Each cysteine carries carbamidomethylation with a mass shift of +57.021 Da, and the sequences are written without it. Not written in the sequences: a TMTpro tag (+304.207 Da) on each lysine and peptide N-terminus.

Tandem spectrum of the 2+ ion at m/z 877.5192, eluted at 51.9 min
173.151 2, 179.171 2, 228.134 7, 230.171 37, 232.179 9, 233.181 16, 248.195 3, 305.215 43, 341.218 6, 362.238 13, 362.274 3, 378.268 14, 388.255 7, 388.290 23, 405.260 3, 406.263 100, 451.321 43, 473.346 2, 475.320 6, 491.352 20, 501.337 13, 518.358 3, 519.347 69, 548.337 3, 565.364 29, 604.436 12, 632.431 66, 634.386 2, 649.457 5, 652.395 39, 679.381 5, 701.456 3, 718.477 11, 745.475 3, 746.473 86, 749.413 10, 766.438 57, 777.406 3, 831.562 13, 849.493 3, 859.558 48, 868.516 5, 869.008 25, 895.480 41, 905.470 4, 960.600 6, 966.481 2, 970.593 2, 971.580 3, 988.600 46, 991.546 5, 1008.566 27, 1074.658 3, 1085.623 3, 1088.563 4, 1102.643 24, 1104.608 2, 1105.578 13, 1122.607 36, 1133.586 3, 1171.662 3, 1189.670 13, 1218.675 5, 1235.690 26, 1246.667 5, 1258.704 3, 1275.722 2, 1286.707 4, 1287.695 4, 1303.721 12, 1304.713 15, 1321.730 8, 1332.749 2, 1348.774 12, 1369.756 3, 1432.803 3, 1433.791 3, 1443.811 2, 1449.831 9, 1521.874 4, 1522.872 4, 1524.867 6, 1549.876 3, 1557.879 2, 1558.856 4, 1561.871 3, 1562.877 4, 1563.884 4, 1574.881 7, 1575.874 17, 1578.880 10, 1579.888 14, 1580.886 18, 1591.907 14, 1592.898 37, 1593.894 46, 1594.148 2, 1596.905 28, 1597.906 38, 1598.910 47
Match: TILNLENSNK - very high
Precursor mass error: +0.4 ppm | Matched intensity: 66% | Precursor neutral mass: 1753.024 Da
Annotated peaks:
ion	m/z
int. LN	228.134
cleaved tag	305.215
int. ILN	341.218
a1	378.268
b1	406.263
y1	451.321
a2	491.352
b2-H2O	501.337
b2	519.347
y2-NH3	548.337
y2	565.364
a3	604.436
b3	632.431
y3-H2O	634.386
y3	652.395
a4	718.477
b4	746.473
y4-NH3	749.413
y4	766.438
a5	831.562
b5	859.558
prec-H2O(2+)	868.516
prec-NH3(2+)	869.008
y5	895.480
a6	960.600
b6-H2O	970.593
b6-NH3	971.580
b6	988.600
y6-NH3	991.546
y6	1008.566
b7-NH3	1085.623
b7	1102.643
y7-NH3	1105.578
y7	1122.607
b8-H2O	1171.662
b8	1189.670
y8-NH3	1218.675
y8	1235.690
a9	1275.722
b9	1303.721
b9 iso1	1304.713
y9	1348.774

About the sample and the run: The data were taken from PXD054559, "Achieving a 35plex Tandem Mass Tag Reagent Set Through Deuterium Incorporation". The sample is from Homo sapiens. Recorded for this sample: material: cells. Enzyme: trypsin. Peptides were fragmented with HCD.